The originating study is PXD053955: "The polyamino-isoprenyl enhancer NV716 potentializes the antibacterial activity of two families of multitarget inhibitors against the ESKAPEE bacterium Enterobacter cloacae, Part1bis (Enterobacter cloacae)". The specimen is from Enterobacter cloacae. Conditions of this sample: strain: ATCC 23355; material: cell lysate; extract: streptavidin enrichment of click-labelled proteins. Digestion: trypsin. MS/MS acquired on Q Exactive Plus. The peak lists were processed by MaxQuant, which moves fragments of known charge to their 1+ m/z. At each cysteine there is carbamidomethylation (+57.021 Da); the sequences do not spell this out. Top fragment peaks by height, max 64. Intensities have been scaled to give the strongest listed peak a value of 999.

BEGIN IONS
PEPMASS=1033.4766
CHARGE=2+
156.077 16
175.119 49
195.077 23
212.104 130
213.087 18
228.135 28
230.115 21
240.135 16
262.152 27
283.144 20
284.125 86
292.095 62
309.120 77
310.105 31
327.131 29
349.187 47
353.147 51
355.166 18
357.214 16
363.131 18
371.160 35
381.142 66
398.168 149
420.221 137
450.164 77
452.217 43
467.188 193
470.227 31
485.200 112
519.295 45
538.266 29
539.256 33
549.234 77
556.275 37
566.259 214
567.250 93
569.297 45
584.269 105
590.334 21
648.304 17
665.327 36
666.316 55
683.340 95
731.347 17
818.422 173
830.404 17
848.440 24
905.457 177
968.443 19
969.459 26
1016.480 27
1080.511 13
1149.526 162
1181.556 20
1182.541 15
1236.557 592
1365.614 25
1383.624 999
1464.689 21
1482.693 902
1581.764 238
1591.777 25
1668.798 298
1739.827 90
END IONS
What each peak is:
y1 +R	175.119
y2 +S	262.152
y3 +S	349.187
y4 +A	420.221
y5 +V	519.295
y8 +PMA	818.422
y9 +S	905.457
y11 +DE	1149.526
y12 +S	1236.557
y13 +F	1383.624
y14 +V	1482.693
y15 +V	1581.764
y16 +S	1668.798
y17 +A	1739.827
b2 +NP	212.104
b3 +D	327.131
b4 +A	398.168
b5 +S	485.200
b6 +V	584.269
b7 +V	683.340
b8 +F	830.404
y10-H2O	1016.480
y13-H2O	1365.614
y14-H2O	1464.689
b2-NH3	195.077
b3-H2O	309.120
b3-NH3	310.105
b4-NH3	381.142
b5-H2O	467.188
b6-H2O	566.259
b7-H2O	665.327
b7-NH3	666.316
a6	556.275
int(PD)	213.087
int(PDA)	284.125
int(ASVV)	357.214
int(PDAS)	371.160
int(PDASV)	470.227
int(PDASVV)	569.297
Rank 1: NPDASVVFSDESPMAVASSR - 99%
Modifications: none
Matched intensity: 88%
Bond coverage: 15 of 19
Protein match: Ribosomal RNA large subunit methyltransferase G (rlmG, A0A144FWY2)
Position in protein: 250-269
Protein's organism: Enterobacter cloacae